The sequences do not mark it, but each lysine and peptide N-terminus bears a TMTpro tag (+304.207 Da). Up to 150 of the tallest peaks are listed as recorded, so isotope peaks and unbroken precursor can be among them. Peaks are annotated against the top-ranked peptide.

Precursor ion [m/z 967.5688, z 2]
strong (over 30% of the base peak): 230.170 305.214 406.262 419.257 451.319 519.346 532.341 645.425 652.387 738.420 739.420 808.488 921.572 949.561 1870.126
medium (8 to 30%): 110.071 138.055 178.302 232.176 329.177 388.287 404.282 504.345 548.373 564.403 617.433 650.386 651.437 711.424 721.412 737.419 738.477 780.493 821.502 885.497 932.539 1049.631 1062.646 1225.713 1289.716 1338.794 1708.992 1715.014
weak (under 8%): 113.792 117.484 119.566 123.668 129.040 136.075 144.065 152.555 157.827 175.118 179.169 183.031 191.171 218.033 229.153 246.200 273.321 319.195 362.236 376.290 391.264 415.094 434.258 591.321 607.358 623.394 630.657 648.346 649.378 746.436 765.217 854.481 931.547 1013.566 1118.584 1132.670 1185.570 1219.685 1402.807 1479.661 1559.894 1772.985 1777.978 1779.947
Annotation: immonium Y = 136.075, whole tag = 305.214, a1 = 391.264, b1 = 419.257, y1 = 451.319, a2 = 504.345, b2 = 532.341, y2 = 564.403, a3 = 617.433, b3 = 645.425, y3 = 651.437, a4 = 780.493, b4 = 808.488, y5-CH4SO = 821.502, y5 = 885.497, b5 = 921.572, y6-CH4SO = 949.561, y6 = 1013.566, b6 = 1049.631, y7-CH4SO = 1062.646, b7-CH4SO = 1132.670, y8-CH4SO = 1225.713, y8 = 1289.716, y9-CH4SO = 1338.794
Peptide candidates:
1. NILYLQM[Oxidation]SSLK (confidence 99%)
Monoisotopic mass: 1933.1204 Da; Error: +1.4 ppm; Explained intensity: 45%; Measured neutral mass: 1933.123 Da; Residues whose order the peaks leave open: M7-S8

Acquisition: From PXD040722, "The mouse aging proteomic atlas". The origin of the sample is Mus musculus. Enzyme used for proteolysis: trypsin. MS/MS acquired on Orbitrap Fusion Lumos.